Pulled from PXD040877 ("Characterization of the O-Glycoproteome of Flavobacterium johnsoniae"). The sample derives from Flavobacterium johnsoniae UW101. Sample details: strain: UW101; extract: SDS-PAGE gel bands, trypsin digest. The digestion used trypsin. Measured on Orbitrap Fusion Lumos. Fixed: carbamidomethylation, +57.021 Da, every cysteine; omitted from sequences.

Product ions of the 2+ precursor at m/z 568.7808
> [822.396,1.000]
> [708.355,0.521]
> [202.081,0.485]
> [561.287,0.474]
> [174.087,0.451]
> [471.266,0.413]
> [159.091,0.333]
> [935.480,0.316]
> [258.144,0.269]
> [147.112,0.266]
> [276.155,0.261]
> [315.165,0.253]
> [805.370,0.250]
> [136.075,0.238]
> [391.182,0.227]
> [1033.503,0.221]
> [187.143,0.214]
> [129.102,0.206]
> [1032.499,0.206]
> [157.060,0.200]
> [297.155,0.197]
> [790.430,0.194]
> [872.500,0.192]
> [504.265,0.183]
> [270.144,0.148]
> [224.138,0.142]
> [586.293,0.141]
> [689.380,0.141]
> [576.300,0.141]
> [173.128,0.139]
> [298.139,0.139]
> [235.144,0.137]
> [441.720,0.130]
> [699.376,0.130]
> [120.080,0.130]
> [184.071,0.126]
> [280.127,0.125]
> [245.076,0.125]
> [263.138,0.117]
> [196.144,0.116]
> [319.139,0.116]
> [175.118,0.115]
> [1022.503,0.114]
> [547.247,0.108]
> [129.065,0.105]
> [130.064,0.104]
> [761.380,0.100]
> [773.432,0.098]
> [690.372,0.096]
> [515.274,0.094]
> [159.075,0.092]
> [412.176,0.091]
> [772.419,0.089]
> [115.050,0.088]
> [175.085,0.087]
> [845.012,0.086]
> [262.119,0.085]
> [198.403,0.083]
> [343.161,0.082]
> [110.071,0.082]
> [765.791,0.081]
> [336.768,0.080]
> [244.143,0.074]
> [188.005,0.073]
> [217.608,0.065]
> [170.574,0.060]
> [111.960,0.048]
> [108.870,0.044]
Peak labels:
147.112 y1 +K
276.155 y2 +E
391.182 y3 +D
504.265 y4 +L
561.287 y5 +G
708.355 y6 +F
822.396 y7 +N
935.480 y8 +L
1022.503 y9 +S
202.081 b2 +NS
315.165 b3 +L
129.102 y1-H2O
258.144 y2-H2O
805.370 y7-NH3
184.071 b2-H2O
297.155 b3-H2O
298.139 b3-NH3
174.087 a2
245.076 int DE
262.119 int NF
319.139 int NFG
120.080 imm. F
Proposed sequence: NSLNFGLDEK, probability 99%
Molecular formula: C49H77N13O18; Monoisotopic mass: 1135.5510 Da; Mass error: -3.4 ppm; Bond coverage: 9 of 9; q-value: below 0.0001; Residues whose order the peaks leave open: none